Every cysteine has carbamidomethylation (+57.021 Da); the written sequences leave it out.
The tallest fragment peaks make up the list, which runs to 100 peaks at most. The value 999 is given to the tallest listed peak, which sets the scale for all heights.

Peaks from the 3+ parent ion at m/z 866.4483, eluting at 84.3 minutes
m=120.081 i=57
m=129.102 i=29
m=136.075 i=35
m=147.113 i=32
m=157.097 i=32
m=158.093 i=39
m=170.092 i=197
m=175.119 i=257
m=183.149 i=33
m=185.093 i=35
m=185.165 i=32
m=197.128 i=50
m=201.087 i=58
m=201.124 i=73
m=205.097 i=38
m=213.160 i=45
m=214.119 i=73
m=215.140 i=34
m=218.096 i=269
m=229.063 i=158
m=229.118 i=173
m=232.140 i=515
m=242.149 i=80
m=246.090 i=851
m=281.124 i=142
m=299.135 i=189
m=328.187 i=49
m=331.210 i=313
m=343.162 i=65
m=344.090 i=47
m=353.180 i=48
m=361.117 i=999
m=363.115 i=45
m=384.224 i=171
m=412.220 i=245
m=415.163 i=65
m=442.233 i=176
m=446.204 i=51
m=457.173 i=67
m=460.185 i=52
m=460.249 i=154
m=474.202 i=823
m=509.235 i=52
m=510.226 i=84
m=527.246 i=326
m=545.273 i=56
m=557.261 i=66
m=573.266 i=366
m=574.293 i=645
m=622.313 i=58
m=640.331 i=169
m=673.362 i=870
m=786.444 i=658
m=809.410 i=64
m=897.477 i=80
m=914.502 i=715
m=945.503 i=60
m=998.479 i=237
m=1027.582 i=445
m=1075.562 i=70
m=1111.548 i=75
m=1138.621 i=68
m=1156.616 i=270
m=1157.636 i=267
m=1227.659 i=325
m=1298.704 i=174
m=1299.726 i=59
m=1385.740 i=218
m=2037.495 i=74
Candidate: NMDLVPSNIDLSAAEIQLVNEVGR
Posterior probability: 99%
Modifications: none
Elemental formula: C110H185N31O39S
Error: +2.5 ppm
Explained intensity: 88%
Protein match: Uncharacterized protein Rv1708 (Rv1708, P9WLT1)
Location: 144-167
Neutral mass: 2596.323 Da
Peak labels: 129.102 -> VG-CO internal | 157.097 -> VG internal | 158.093 -> y1-NH3 | 175.119 -> y1 | 185.093 -> PS internal | 185.165 -> LV-CO internal | 197.128 -> VP internal | 201.087 -> AE internal | 201.124 -> LS internal | 213.160 -> LV internal | 214.119 -> VN internal | 218.096 -> a2 | 229.063 -> b2-NH3 | 229.118 -> DL internal | 232.140 -> y2 | 242.149 -> IQ internal | 246.090 -> b2 | 281.124 -> PSN-H2O internal | 299.135 -> PSN internal | 328.187 -> DLV internal | 331.210 -> y3 | 343.162 -> NID internal | 344.090 -> b3-NH3 | 361.117 -> b3 | 412.220 -> PSNI internal | 442.233 -> y4-H2O | 446.204 -> a4 | 457.173 -> b4-NH3 | 460.249 -> y4 | 474.202 -> b4 | 527.246 -> PSNID internal | 545.273 -> a5 | 557.261 -> y5-NH3 | 573.266 -> b5 | 574.293 -> y5 | 640.331 -> PSNIDL internal | 673.362 -> y6 | 786.444 -> y7 | 897.477 -> y8-NH3 | 914.502 -> y8 | 1027.582 -> y9 | 1138.621 -> y10-H2O | 1156.616 -> y10 | 1157.636 -> y10 iso1 | 1227.659 -> y11 | 1298.704 -> y12 | 1299.726 -> y12 iso1 | 1385.740 -> y13

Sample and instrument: Sample: Mycobacterium tuberculosis TBR27. Recorded for this sample: material: inner membrane domain fraction; medium: Middlebrook 7H9 with OADC. Proteolytic enzyme: trypsin. Data were collected on Q Exactive.